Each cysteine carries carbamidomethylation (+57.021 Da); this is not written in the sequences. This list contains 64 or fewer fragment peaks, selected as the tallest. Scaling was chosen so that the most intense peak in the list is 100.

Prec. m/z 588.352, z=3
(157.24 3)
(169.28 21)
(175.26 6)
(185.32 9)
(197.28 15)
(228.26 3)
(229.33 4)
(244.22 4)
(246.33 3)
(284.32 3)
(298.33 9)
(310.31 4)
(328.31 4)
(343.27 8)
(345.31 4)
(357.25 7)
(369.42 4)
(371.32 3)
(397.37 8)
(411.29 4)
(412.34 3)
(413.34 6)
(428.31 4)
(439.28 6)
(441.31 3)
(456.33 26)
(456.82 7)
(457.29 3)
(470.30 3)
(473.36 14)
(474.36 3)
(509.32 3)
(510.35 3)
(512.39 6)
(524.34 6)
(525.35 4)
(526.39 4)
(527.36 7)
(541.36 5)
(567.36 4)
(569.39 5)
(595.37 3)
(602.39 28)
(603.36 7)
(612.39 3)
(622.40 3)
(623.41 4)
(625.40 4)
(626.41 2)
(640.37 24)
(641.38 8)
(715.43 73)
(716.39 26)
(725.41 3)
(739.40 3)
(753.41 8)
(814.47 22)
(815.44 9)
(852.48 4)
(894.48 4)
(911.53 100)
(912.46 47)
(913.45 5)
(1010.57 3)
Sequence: IALVQDLVPVLEQVAR
Posterior probability: 0.99
Mods: none
Theoretical neutral mass: 1762.0353 Da
Matched intensity: 70%
Backbone bonds with an ion: 13 of 15
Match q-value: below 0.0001
Source protein: Chaperonin GroEL 2 (groEL2, Q10WQ4)
Protein positions: 226-241
Species: Trichodesmium erythraeum
Neutral mass: 1762.034 Da
Fragment ions: 911.53 = y8; 715.43 = y6; 912.46 = y8 M+1; 602.39 = y5; 716.39 = y6 M+1; 456.33 = y8 2+ or y4-NH3; 640.37 = b6; 814.47 = y7; 473.36 = y4; 185.32 = b2; 298.33 = b3; 815.44 = y7 M+1; 397.37 = b4; 753.41 = b7; 641.38 = b6 M+1; 603.36 = y5 M+1; 175.26 = y1; 623.41 = b6-NH3; 345.31 = y3; 852.48 = b8; 622.40 = b6-H2O; 1010.57 = y9; 246.33 = y2; 474.36 = y4 M+1

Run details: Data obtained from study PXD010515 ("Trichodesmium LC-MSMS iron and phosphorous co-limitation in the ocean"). organism=Trichodesmium erythraeum IMS101. Sample conditions: strain: IMS101. Digest: trypsin. The peptides were measured on Orbitrap Fusion. Expect fragment mass errors of up to 0.5 m/z.